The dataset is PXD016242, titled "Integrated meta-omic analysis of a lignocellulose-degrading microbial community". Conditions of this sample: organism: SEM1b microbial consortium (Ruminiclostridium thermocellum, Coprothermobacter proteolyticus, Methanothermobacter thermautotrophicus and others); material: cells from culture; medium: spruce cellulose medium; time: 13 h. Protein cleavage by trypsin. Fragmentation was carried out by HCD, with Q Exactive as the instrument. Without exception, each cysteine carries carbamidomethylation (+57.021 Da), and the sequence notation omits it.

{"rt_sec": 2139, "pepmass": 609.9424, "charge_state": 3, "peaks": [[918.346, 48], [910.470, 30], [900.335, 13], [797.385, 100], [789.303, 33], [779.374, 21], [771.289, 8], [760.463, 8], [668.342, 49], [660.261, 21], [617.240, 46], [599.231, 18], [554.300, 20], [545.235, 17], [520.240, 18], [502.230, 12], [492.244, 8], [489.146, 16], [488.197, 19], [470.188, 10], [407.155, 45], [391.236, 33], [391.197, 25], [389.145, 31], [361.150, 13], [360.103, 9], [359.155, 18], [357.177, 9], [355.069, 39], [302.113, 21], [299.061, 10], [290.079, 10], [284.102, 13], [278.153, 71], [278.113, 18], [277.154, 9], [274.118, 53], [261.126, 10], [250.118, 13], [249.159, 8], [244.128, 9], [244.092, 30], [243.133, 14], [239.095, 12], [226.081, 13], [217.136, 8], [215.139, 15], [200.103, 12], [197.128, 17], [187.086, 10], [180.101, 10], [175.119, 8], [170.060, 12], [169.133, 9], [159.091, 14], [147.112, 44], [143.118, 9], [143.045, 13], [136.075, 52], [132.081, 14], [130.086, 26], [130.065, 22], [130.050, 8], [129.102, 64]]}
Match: DWKDDEEIENYLMK
How sure: high
Molecular formula: C80H118N18O29S; Matched intensity: 76%; Bond coverage: 11 of 13; From protein: Citrate synthase (Cthe_3027, A3DJU4); Organism: Acetivibrio thermocellus; Precursor neutral mass: 1826.805 Da
Explained peaks:
797.385: y6
278.153: y2
129.102: y1-H2O
274.118: a2
136.075: immonium Y
668.342: y5
918.346: b7
407.155: int. ENY
147.112: y1
789.303: b6
391.236: y3
389.145: int. ENY-H2O
244.092: int. EN
910.470: y7
130.086: y1-NH3
391.197: int. NYL
302.113: b2
660.261: b5
779.374: y6-H2O
554.300: y4
488.197: int. KDDE
359.155: int. KDD
520.240: int. IENY
278.113: int. NY
545.235: b4
489.146: int. DDEE
215.139: int. EI-CO
159.091: immonium W
243.133: int. EI
250.118: int. NY-CO
284.102: b2-H2O
900.335: b7-H2O
226.081: int. EN-H2O
261.126: y2-NH3
244.128: int. KD
360.103: int. DDE
357.177: int. IEN
277.154: int. YL
249.159: int. YL-CO
771.289: b6-H2O